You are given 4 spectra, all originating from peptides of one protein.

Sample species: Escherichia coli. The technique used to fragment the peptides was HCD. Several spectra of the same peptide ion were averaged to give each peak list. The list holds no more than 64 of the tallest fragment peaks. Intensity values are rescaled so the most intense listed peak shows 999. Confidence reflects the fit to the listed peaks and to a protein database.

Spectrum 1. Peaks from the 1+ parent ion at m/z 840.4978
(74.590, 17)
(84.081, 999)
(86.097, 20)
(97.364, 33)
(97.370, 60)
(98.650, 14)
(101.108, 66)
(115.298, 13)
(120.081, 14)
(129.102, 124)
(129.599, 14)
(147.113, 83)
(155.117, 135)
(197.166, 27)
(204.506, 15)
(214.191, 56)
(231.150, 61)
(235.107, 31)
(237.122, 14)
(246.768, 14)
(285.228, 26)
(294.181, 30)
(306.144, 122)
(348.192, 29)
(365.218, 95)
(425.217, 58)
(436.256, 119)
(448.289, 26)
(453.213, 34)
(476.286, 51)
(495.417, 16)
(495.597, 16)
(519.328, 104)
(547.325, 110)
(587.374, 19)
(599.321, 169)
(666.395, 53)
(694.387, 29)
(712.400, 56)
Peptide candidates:
- KIYAAFK - 99%
Identified fragments:
147.113	y_1
294.181	y_2
365.218	y_3
436.256	y_4
599.321	y_5
712.400	y_6
476.286	b_4
547.325	b_5
694.387	b_6
129.102	y_1-H2O
101.108	a_1
214.191	a_2
448.289	a_4
519.328	a_5
666.395	a_6
306.144	int. YAA
348.192	int. IYA
453.213	int. YAAF
84.081	imm. K-NH3
86.097	imm. L/I
120.081	imm. F

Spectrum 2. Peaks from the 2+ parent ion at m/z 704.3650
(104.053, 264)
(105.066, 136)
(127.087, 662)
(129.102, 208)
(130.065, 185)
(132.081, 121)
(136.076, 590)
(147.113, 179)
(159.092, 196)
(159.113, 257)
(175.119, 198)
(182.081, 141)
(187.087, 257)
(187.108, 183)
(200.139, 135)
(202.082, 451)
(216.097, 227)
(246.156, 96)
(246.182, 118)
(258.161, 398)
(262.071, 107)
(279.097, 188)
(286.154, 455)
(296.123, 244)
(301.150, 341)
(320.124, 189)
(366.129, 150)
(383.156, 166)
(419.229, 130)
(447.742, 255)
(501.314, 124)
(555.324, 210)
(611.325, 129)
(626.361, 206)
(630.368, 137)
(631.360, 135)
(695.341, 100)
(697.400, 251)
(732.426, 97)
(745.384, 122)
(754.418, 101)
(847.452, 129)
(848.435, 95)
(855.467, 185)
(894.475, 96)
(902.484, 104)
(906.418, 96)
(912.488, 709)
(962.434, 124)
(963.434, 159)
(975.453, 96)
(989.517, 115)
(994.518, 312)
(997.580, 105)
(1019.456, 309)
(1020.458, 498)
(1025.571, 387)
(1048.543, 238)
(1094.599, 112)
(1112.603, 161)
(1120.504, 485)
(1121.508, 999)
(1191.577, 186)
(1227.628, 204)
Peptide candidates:
- KGGVNVAAGTGISNY - 99%
Identified fragments:
182.081	y_1
296.123	y_2
383.156	y_3
555.324	b_6
626.361	b_7
697.400	b_8
754.418	b_9
855.467	b_10
912.488	b_11
1025.571	b_12
1112.603	b_13
279.097	y_2-NH3
366.129	y_3-NH3
419.229	b_10-H2O(2+)
894.475	b_11-H2O
447.742	b_11-H2O(2+)
1094.599	b_13-H2O
997.580	a_12
216.097	int. GTG
301.150	int. AAGT
136.076	imm. Y

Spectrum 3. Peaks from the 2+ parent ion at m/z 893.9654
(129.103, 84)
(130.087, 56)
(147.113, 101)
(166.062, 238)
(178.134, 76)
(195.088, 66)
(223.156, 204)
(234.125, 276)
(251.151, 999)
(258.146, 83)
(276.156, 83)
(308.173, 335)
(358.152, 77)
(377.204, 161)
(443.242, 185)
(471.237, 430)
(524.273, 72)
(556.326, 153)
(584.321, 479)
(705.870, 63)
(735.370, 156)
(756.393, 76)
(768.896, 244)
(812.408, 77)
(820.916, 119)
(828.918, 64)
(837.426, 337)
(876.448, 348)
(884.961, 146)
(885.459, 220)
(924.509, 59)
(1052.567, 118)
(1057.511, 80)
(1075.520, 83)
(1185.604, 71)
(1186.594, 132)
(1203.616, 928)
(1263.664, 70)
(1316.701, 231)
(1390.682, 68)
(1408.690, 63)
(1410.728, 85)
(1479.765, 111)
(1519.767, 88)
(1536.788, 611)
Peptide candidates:
- LHGYLPSRQPNFTEK - 99%
Identified fragments:
147.113	y_1
276.156	y_2
377.204	y_3
524.273	y_4
735.370	y_6
1203.616	y_10
1316.701	y_11
1479.765	y_12
1536.788	y_13
768.896	y_13(2+)
837.426	y_14(2+)
251.151	b_2
308.173	b_3
471.237	b_4
584.321	b_5
924.509	b_8
1052.567	b_9
1263.664	b_11
1410.728	b_12
705.870	b_12(2+)
756.393	b_13(2+)
820.916	b_14(2+)
129.103	y_1-H2O
130.087	y_1-NH3
258.146	y_2-H2O
1185.604	y_10-H2O
1186.594	y_10-NH3
1519.767	y_13-NH3
828.918	y_14-NH3(2+)
812.408	b_14-NH3(2+)
223.156	a_2
443.242	a_4
556.326	a_5
884.961	parent-H2O(2+)
885.459	parent-NH3(2+)
195.088	int. HG
358.152	int. HGY

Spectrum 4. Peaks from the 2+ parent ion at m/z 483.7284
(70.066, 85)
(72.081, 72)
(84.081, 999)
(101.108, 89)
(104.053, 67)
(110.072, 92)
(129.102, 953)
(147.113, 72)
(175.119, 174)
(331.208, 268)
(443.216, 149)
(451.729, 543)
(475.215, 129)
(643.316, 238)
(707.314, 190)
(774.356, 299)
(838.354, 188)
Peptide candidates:
- KMNM(+15.99)DGVR - 98%
Identified fragments:
175.119	y_1
331.208	y_3
707.314	y_6
838.354	y_7
643.316	y_6-CH4SO
774.356	b_7-H2O
101.108	a_1
451.729	parent-CH4SO(2+)
475.215	parent-NH3(2+)
72.081	imm. V
84.081	imm. K-NH3
104.053	imm. M

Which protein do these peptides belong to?
Pyruvate dehydrogenase E1 component (aceE, P0AFG8).

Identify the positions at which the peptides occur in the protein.
KGGVNVAAGTGISNY (46-60), KIYAAFK (369-375), KMNMDGVR (412-419), LHGYLPSRQPNFTEK (459-473).

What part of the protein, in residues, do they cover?
That is 45 of 887 residues, so 5%.